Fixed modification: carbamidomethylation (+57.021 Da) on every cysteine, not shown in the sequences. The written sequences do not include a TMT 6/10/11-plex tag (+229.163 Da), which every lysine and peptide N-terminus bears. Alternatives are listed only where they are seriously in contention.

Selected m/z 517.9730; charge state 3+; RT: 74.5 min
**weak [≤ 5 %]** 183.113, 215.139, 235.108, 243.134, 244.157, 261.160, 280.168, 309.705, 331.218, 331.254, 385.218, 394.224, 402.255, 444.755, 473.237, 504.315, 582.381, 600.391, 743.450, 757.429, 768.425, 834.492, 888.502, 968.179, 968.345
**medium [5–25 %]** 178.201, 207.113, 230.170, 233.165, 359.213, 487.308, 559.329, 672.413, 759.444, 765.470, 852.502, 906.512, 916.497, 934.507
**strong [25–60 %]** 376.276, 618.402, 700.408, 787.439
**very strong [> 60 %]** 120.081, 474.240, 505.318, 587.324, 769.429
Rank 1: EDILSFLEK (99%)
PTMs: only the fixed ones; Chemical formula: C66[13C]8H120N12[15N]2O21; Cleavages seen: 8 of 8; Taxon: Mus musculus
What each peak is:
120.08	F immonium
207.11	int SF-CO
215.14	int LE-CO
230.17	tag ion
233.17	int FL-CO
235.11	int SF
243.13	int LE
244.16	y2-H2O++
261.16	int FL
309.71	y3++
331.22	a1
359.21	b1
376.28	y1
474.24	b2
487.31	y2-H2O
505.32	y2
559.33	a3
587.32	b3
600.39	y3-H2O
618.40	y3
672.41	a4
700.41	b4
759.44	a5
765.47	y4
769.43	b5-H2O
787.44	b5
834.49	y5-H2O
852.50	y5
906.51	a6
916.50	b6-H2O
934.51	b6

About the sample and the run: This sample is of Mus musculus origin. Enzyme: trypsin. MS instrument: Orbitrap Fusion Lumos | fragmentation: HCD.